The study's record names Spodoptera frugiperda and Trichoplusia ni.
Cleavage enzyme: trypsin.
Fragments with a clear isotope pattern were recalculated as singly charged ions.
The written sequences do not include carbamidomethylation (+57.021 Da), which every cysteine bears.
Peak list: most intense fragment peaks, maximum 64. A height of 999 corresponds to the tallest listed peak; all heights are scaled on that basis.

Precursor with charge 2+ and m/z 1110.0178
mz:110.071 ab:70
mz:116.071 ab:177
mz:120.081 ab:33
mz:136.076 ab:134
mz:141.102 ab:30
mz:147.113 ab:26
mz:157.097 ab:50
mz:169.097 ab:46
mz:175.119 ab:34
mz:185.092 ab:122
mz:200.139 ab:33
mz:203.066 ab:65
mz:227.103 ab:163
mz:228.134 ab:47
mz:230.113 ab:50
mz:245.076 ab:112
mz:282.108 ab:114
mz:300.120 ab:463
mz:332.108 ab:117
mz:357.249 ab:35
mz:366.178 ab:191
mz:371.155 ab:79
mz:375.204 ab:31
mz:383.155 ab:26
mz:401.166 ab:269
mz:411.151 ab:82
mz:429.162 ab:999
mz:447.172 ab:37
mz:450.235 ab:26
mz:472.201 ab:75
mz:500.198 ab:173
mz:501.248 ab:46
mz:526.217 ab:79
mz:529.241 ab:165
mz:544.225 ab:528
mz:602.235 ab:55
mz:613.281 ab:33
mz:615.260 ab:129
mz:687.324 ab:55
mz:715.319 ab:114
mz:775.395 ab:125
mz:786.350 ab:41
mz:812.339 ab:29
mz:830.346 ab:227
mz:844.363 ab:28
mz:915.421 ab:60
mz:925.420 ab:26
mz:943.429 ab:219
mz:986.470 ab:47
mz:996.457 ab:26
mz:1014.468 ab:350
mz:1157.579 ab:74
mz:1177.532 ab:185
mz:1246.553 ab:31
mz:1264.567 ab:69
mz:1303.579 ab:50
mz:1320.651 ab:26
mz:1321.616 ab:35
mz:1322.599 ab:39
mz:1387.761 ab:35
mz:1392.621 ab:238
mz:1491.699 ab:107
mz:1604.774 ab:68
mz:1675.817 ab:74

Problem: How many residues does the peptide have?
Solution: The peptide is 20 residues long.

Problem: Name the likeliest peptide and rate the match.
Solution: VEHYWDLAYSGAVLAPSDEP
Estimated probability: 99%

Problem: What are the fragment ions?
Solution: immonium H at 110.071; y_1 at 116.071; immonium Y at 136.076; internal AP-CO at 141.102; internal PS-CO at 157.097; internal AP at 169.097; internal PS at 185.092; internal SD at 203.066; y_2-H2O at 227.103; internal GAV at 228.134; internal DE at 245.076; internal PSD-H2O at 282.108; internal PSD at 300.120; internal SDE at 332.108; b_3 at 366.178; internal APSD at 371.155; y_4-H2O at 429.162; y_4 at 447.172; a_4 at 501.248; y_5-H2O at 526.217; b_4 at 529.241; y_5 at 544.225; internal HYWD at 602.235; y_6 at 615.260; a_5 at 687.324; b_5 at 715.319; b_6-H2O at 812.339; b_6 at 830.346; b_7-H2O at 925.420; b_7 at 943.429; a_8 at 986.470; b_8-H2O at 996.457; b_8 at 1014.468; b_9 at 1177.532; b_10-H2O at 1246.553; b_10 at 1264.567; b_11-H2O at 1303.579; b_12 at 1392.621; b_13 at 1491.699; b_14 at 1604.774; b_15 at 1675.817

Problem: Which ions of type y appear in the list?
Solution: y1, y4, y5 and y6.

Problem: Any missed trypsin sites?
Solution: There are none.